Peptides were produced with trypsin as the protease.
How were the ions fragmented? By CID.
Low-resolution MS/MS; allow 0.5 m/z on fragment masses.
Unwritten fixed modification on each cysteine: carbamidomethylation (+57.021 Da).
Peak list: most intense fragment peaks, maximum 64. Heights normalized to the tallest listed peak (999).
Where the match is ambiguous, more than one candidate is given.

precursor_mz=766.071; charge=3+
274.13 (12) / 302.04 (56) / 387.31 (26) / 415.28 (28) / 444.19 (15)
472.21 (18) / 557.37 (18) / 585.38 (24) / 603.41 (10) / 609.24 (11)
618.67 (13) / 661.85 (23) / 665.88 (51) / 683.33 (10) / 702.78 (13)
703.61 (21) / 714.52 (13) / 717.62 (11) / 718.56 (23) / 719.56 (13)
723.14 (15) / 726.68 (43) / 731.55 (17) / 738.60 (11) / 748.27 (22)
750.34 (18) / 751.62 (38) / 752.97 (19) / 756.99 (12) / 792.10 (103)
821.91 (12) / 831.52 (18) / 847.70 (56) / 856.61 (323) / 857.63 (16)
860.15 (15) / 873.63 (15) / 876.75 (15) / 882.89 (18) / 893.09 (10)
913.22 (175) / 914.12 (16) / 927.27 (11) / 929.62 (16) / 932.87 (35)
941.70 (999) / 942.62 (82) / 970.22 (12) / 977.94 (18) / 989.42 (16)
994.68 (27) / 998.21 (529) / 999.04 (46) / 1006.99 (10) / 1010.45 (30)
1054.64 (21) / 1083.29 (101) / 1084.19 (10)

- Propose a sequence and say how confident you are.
  1) MGILGIEMESAGLYLNAIHAGK[Label:13C(6)15N(2)]	confident

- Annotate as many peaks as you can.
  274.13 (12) [?] / 302.04 (56) [b3] / 387.31 (26) [a4] / 415.28 (28) [b4] / 444.19 (15) [?]
472.21 (18) [?] / 557.37 (18) [?] / 585.38 (24) [b6] / 603.41 (10) [?] / 609.24 (11) [?]
618.67 (13) [?] / 661.85 (23) [y13 2+] / 665.88 (51) [y19 3+] / 683.33 (10) [?] / 702.78 (13) [?]
703.61 (21) [y20 3+] / 714.52 (13) [?] / 717.62 (11) [?] / 718.56 (23) [y7] / 719.56 (13) [y7 isotope]
723.14 (15) [?] / 726.68 (43) [y14 2+] / 731.55 (17) [?] / 738.60 (11) [?] / 748.27 (22) [?]
750.34 (18) [?] / 751.62 (38) [?] / 752.97 (19) [?] / 756.99 (12) [?] / 792.10 (103) [y15 2+]
821.91 (12) [?] / 831.52 (18) [?] / 847.70 (56) [?] / 856.61 (323) [y16 2+] / 857.63 (16) [?]
860.15 (15) [?] / 873.63 (15) [?] / 876.75 (15) [?] / 882.89 (18) [?] / 893.09 (10) [?]
913.22 (175) [y17 2+] / 914.12 (16) [?] / 927.27 (11) [?] / 929.62 (16) [?] / 932.87 (35) [?]
941.70 (999) [y18 2+] / 942.62 (82) [?] / 970.22 (12) [?] / 977.94 (18) [?] / 989.42 (16) [?]
994.68 (27) [y9] / 998.21 (529) [y19 2+] / 999.04 (46) [?] / 1006.99 (10) [?] / 1010.45 (30) [?]
1054.64 (21) [y20 2+] / 1083.29 (101) [y21 2+] / 1084.19 (10) [?]

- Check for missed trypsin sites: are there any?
  None present.

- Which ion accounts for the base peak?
  The identity of the m/z 941.70 peak is y18 2+: the last 18 residues (GIEMESAGLYLNAIHAGK), charge 2+.

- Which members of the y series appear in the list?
  y7, y9, y13, y14, y15, y16, y17, y18, y19, y20 and y21.

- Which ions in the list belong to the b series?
  b3, b4 and b6.